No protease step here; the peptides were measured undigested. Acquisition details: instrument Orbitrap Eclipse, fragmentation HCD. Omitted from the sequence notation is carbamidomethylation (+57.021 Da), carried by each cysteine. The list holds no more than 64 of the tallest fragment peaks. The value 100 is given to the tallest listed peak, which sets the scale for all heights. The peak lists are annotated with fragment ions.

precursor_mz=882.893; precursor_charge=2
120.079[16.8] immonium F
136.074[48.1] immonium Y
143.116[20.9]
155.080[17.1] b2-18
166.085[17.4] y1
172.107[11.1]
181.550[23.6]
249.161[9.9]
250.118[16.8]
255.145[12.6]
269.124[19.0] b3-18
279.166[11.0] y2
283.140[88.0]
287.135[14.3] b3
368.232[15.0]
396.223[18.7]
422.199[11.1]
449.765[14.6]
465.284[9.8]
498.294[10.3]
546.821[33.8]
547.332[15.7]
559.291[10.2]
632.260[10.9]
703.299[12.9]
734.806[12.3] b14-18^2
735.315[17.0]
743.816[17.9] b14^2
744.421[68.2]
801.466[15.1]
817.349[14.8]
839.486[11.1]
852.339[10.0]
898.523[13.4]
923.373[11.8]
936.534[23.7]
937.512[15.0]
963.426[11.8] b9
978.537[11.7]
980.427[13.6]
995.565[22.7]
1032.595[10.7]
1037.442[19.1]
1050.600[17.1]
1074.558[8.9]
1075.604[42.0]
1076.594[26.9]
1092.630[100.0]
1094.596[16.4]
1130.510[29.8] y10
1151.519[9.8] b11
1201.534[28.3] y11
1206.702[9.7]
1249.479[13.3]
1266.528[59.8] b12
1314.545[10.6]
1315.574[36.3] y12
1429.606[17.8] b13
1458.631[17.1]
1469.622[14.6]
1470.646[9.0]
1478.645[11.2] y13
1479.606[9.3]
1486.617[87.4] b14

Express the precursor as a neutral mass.
The calculation (m/z − 1.00728) × 2 returns 1763.771 Da.

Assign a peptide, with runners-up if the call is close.
ATNYNAGDRSTDYGIF
Confidence: 0.99

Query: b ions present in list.
b3, b9, b11, b12, b13 and b14.

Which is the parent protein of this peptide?
Lysozyme C (LYZ, P61626), residues 60 to 75.

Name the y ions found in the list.
y1, y2, y10, y11, y12 and y13.

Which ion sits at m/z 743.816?
m/z 743.816: b14^2, the first 14 residues (ATNYNAGDRSTDYG), charge 2+.